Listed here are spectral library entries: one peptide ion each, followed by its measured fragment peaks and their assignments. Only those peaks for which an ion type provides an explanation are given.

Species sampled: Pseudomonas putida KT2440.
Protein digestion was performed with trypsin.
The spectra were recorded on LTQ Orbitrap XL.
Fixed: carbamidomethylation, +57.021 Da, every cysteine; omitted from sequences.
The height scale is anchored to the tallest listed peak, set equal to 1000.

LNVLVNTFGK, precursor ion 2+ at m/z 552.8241
BEGIN PEAKS
(84.08 114) = Imm-K-NH3
(86.10 902) = Imm-L/I
(120.08 102) = Imm-F
(129.10 208) = y1-H2O
(186.12 54) = y2-H2O
(200.14 51) = a2
(211.11 141) = b2-NH3
(228.13 1000) = b2
(327.20 234) = b3
(351.20 84) = y3
(452.25 22) = y4
(566.29 215) = y5
(665.36 394) = y6
(778.44 432) = y7
(877.51 222) = y8
END PEAKS
Probability: 0.99